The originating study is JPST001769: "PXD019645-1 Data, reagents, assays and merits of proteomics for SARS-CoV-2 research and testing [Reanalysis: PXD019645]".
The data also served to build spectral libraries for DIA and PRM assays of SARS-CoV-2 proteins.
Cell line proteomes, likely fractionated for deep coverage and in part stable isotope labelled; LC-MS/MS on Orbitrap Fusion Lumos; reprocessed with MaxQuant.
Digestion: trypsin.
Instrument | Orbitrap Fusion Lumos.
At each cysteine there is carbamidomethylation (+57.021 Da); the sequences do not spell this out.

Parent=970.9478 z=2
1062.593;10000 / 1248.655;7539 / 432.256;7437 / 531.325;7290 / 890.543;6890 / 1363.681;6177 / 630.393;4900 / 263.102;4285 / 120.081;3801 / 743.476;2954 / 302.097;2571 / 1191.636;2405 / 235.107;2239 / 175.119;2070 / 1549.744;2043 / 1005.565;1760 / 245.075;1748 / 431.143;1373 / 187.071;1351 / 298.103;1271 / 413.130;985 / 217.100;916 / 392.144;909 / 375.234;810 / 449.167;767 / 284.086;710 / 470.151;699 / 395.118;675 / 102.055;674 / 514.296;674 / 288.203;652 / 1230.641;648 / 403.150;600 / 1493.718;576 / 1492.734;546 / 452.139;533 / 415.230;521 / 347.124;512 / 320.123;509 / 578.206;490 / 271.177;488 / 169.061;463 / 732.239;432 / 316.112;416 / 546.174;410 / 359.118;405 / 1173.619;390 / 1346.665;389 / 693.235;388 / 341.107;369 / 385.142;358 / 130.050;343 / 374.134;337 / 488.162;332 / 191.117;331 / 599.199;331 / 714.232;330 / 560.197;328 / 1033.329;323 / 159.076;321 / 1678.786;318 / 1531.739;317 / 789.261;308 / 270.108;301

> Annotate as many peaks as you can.
y(1) +R: 175.12
y(2) +I: 288.20
y(3) +S: 375.23
y(4) +G: 432.26
y(5) +V: 531.33
y(6) +V: 630.39
y(7) +L: 743.48
y(8) +F: 890.54
y(9) +D: 1005.57
y(10) +G: 1062.59
y(11) +E: 1191.64
y(12) +G: 1248.66
y(13) +D: 1363.68
y(14) +E: 1492.73
y(15) +G: 1549.74
y(16) +E: 1678.79
b(2) +FD: 263.10
b(3) +E: 392.14
b(4) +G: 449.17
b(5) +E: 578.21
b(6) +D: 693.24
y(2)-NH3: 271.18
y(4)-NH3: 415.23
y(5)-NH3: 514.30
y(11)-H2O: 1173.62
y(12)-H2O: 1230.64
y(13)-NH3: 1346.67
y(15)-H2O: 1531.74
b(3)-H2O: 374.13
b(5)-H2O: 560.20
b(7)-H2O: 732.24
b(10)-H2O: 1033.33
a(2): 235.11
internal EG-CO: 159.08
internal EG-H2O: 169.06
internal EG: 187.07
internal DE: 245.08
internal DEG-H2O: 284.09
internal EGE-H2O: 298.10
internal DEG: 302.10
internal EGE: 316.11
internal GDF: 320.12
internal GEDG: 359.12
internal DEGE: 431.14
imm E: 102.06
imm F: 120.08

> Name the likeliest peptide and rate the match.
1. FDEGEDGEGDFLVVGSIR 99%